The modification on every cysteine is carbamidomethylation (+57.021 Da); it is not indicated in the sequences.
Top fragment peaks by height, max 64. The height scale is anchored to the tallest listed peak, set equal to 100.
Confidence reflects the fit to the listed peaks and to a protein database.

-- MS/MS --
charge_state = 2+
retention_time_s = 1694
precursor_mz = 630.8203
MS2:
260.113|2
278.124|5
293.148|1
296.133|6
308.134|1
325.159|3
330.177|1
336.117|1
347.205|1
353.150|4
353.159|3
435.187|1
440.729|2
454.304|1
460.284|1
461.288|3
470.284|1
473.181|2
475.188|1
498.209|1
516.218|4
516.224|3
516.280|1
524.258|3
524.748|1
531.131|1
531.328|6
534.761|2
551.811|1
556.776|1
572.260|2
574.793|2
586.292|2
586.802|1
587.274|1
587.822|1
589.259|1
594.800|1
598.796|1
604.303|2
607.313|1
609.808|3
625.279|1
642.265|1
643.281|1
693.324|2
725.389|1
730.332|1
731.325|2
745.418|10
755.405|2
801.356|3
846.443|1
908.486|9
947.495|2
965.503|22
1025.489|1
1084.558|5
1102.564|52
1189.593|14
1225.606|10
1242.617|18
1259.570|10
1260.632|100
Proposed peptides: {"ASHGYDVALTAR": "high"}
Molecular formula: C54H85N17O18; Monoisotopic mass: 1259.6258 Da; Precursor error: +0.2 ppm; Intensity explained: 72%; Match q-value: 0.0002; Source protein: Ketoacyl reductase hetN (hetN, A0A0H3C620); Location: 24-35; Taxon: Caulobacter vibrioides; Residues whose order the peaks leave open: D6-V7, T10-R12
What each peak is:
278.124	b3-H2O
296.133	b3
325.159	a4
330.177	y3-NH3
336.117	int GYD
347.205	y3
353.159	b4
435.187	int GYDV
460.284	y4
498.209	b5-H2O
516.218	b5
531.328	y5
534.761	b11-H2O++
586.292	y11-H2O++
745.418	y7
801.356	b8
908.486	y8
947.495	y9-H2O
965.503	y9
1084.558	y10-H2O
1102.564	y10
1189.593	y11
1260.632	precursor

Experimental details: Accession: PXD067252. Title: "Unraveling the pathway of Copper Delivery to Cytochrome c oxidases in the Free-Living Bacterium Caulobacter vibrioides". Organism of origin: Caulobacter vibrioides NA1000. Sample conditions: strain: NA1000; material: whole cells. The proteins underwent trypsin digestion. Acquisition was done on timsTOF Pro.